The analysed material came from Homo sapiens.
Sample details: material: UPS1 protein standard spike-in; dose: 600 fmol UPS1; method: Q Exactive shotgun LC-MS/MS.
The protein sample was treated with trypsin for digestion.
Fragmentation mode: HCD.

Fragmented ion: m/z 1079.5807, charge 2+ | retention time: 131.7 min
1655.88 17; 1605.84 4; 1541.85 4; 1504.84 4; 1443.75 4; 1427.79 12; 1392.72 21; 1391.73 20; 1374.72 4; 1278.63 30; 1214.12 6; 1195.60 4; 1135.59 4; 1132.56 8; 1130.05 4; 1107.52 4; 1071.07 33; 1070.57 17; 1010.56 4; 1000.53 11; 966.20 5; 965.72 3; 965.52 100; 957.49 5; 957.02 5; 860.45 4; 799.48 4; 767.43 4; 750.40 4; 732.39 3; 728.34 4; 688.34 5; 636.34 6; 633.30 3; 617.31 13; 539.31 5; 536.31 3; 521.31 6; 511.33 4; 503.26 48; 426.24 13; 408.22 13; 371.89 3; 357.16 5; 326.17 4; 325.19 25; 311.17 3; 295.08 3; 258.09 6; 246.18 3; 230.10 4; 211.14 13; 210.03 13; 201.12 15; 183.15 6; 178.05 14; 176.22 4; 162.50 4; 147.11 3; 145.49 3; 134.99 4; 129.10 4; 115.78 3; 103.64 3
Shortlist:
  EVPLNTIIFMGRVANPC(cam)VK, 99%
Mods: carbamidomethylation on C17
Calculated mass: 2157.1439 Da
Explained intensity: 72%
Cleavages seen: 13 of 18
Protein match: Antithrombin-III (SERPINC1, P01008)
Precursor neutral mass: 2157.147 Da
Stretches of unproven order: E1-V2, F9-M10, G11-V13, P16-C17
Fragment annotation:
1655.88 17 "b15"; 1605.84 4 "y14"; 1541.85 4 "b14"; 1504.84 4 "y13"; 1443.75 4 "?"; 1427.79 12 "?"; 1392.72 21 "?"; 1391.73 20 "y12"; 1374.72 4 "y12-NH3"; 1278.63 30 "y11"; 1214.12 6 "?"; 1195.60 4 "?"; 1135.59 4 "?"; 1132.56 8 "?"; 1130.05 4 "?"; 1107.52 4 "?"; 1071.07 33 "precursor-NH3²⁺"; 1070.57 17 "precursor-H2O²⁺"; 1010.56 4 "b9-NH3"; 1000.53 11 "y9"; 966.20 5 "?"; 965.72 3 "?"; 965.52 100 "y17²⁺"; 957.49 5 "?"; 957.02 5 "y17-NH3²⁺"; 860.45 4 "y15²⁺"; 799.48 4 "?"; 767.43 4 "b7"; 750.40 4 "b7-NH3"; 732.39 3 "?"; 728.34 4 "?"; 688.34 5 "y6"; 636.34 6 "b6-H2O"; 633.30 3 "?"; 617.31 13 "y5"; 539.31 5 "internal-PLNTI"; 536.31 3 "?"; 521.31 6 "?"; 511.33 4 "?"; 503.26 48 "y4"; 426.24 13 "internal-PLNT"; 408.22 13 "?"; 371.89 3 "?"; 357.16 5 "internal-PC(cam)V"; 326.17 4 "b3"; 325.19 25 "internal-PLN"; 311.17 3 "?"; 295.08 3 "?"; 258.09 6 "internal-PC(cam)"; 246.18 3 "y2"; 230.10 4 "internal-PC(cam)-CO"; 211.14 13 "internal-PL"; 210.03 13 "?"; 201.12 15 "a2"; 183.15 6 "internal-PL-CO"; 178.05 14 "?"; 176.22 4 "?"; 162.50 4 "?"; 147.11 3 "y1"; 145.49 3 "?"; 134.99 4 "?"; 129.10 4 "y1-H2O"; 115.78 3 "?"; 103.64 3 "?"